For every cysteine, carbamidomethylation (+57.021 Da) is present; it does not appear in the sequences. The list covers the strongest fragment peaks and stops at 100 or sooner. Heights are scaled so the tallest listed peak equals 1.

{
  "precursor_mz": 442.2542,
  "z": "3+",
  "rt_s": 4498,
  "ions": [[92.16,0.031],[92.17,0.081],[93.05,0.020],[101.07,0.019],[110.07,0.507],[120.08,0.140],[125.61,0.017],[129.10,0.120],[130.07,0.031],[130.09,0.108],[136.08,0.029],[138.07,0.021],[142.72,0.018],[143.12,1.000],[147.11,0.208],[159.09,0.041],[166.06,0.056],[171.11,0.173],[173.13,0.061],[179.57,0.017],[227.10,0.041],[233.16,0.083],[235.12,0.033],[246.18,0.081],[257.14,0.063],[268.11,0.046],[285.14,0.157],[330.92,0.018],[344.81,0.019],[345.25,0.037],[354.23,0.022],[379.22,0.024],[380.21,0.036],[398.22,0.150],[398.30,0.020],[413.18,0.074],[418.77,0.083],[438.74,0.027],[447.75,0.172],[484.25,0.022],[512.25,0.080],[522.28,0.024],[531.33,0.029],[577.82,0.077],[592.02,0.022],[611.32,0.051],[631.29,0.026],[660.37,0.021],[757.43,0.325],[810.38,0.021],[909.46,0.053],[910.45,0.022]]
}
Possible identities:
1) GLLFHPEWVVK, 0.99
Theoretical neutral mass: 1323.7339 Da; Mass error: +5.1 ppm; Bonds covered: 8 of 10; Source protein: Transportin-2 (Tnpo2, Q99LG2); Protein positions: 401-411; Measured neutral mass: 1323.741 Da
Interpreted peaks: a(2) = 143.12; H immonium = 110.07; y(6) = 757.43; y(1) = 147.11; b(2) = 171.11; y(7)^2 = 447.75; internal FH = 285.14; internal LFH = 398.22; F immonium = 120.08; y(1)-H2O = 129.10; y(1)-NH3 = 130.09; y(2) = 246.18; internal PEWV = 512.25; y(9)^2 = 577.82; internal PEW = 413.18; internal FH-CO = 257.14; y(3)^2 = 173.13; internal PEWVV = 611.32; W immonium = 159.09; internal PE = 227.10; y(3) = 345.25; internal HP = 235.12; y(4) = 531.33; y(7)-H2O^2 = 438.74; y(6)^2 = 379.22; y(5) = 660.37

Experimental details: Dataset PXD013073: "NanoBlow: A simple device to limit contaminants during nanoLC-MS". Sampled organism(s): Mus musculus. Whole mouse brain lysed in SDC, reduced/alkylated, trypsin digested, HLB-SPE cleanup; Easy-nLC 1000 with 7 cm C18-AQ column, 12 or 120 min gradients, Q Exactive positive mode, top-15 DDA HCD. Recorded for this sample: material: brain tryptic digest; dose: 100 ng peptide injected. Proteolysis: trypsin. Setup: Q Exactive, HCD.